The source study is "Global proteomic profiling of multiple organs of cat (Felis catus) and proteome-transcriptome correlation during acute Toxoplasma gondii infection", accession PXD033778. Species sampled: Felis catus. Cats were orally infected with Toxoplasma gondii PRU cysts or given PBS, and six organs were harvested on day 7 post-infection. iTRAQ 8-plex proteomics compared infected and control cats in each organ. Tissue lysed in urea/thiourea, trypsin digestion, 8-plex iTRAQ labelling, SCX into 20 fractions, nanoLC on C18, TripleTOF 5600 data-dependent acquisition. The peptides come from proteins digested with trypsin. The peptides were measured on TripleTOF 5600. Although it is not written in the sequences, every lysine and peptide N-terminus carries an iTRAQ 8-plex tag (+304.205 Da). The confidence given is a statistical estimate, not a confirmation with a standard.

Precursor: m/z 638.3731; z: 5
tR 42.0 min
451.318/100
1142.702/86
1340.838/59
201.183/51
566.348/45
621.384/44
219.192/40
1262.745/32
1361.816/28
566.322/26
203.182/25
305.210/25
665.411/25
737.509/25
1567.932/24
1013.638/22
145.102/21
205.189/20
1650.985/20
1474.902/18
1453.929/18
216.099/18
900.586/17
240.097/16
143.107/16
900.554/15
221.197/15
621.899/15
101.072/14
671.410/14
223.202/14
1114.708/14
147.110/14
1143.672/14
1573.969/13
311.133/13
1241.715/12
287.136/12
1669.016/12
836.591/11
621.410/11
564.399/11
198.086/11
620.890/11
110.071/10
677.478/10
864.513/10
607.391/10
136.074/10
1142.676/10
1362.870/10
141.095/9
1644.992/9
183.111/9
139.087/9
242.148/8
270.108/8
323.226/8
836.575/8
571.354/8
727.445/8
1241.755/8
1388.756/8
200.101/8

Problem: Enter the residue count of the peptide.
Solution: It contains 20 residues.

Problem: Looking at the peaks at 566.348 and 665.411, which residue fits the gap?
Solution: Peak-to-peak difference 99.063; matches valine (V), residue mass 99.068.

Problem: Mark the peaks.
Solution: 451.318: y1 +K, 566.348: y2 +D, 665.411: y3 +V, 864.513: y5 +AQ, 737.509: b1 +K, 900.586: b2 +Y, 1142.702: b4 +LE, 1241.755: b5 +V, 621.384: b5^2, 1340.838: b6 +V, 1453.929: b7 +L, 1669.016: b9 +NT, 1388.756: y10-H2O, 1650.985: b9-H2O, 1114.708: a4, 287.136: int(QAS), 101.072: Imm-Q, 136.074: Imm-Y, 305.210: cleaved tag

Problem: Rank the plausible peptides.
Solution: KYLEVVLNTLQQASQAQVDK (very high, 99%)

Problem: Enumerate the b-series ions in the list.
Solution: b1, b2, b4, b5, b6, b7 and b9.